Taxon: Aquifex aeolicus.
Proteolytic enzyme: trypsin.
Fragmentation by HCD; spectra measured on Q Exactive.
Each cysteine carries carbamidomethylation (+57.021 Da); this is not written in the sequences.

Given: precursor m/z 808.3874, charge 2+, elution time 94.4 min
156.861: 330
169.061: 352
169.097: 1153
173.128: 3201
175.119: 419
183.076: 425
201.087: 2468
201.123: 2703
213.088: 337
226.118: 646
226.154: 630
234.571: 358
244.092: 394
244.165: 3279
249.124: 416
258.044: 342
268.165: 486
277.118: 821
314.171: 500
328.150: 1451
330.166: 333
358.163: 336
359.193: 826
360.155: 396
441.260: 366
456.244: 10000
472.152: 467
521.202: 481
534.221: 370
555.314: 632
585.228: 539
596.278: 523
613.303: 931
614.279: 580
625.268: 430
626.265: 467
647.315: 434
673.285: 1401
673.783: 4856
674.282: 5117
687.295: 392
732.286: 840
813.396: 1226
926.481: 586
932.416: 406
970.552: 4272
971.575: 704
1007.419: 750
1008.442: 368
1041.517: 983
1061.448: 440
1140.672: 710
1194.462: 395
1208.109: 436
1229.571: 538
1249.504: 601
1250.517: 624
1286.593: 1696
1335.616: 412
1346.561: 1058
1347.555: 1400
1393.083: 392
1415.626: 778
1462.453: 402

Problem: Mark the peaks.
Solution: [(359.19, "y3"), (456.24, "y4"), (555.31, "y5"), (813.40, "y7"), (926.48, "y8"), (1041.52, "y9"), (1229.57, "y11"), (1286.59, "y12"), (1415.63, "y13"), (201.12, "b2"), (330.17, "b3"), (1061.45, "b10"), (173.13, "a2"), (244.09, "int(EGG)"), (358.16, "int(DIE)")]

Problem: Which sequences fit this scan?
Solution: SLEGGMDIEEVPPDK (85%)

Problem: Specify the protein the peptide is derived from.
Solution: Succinyl-CoA ligase beta subunit (sucC1, O67330), residues 119 to 133.

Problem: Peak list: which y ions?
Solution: y3, y4, y5, y7, y8, y9, y11, y12 and y13.